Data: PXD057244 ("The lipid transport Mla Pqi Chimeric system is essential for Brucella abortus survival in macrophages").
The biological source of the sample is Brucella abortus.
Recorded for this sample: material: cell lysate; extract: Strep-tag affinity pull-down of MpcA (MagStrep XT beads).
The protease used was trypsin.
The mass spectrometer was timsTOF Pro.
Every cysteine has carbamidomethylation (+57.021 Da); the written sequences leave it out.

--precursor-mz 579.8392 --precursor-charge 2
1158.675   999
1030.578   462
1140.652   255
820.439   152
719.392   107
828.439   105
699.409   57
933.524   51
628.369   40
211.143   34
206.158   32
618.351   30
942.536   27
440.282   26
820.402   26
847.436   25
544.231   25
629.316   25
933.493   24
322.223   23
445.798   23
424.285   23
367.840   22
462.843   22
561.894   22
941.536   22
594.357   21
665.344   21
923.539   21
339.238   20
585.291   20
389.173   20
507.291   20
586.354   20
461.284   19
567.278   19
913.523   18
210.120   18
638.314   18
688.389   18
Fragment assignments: 618.351 -> y6, 719.392 -> y7, 820.439 -> y8, 933.524 -> y9, 1030.578 -> y10, 339.238 -> b3, 440.282 -> b4, 628.369 -> b6, 699.409 -> b7, 828.439 -> b8, 941.536 -> b9, 1158.675 -> parent
Proposed peptide: KPLTTSAELAK
Match confidence: 99%
Modified residues: none; Precursor mass error: -1.5 ppm; Bonds covered: 9 of 10; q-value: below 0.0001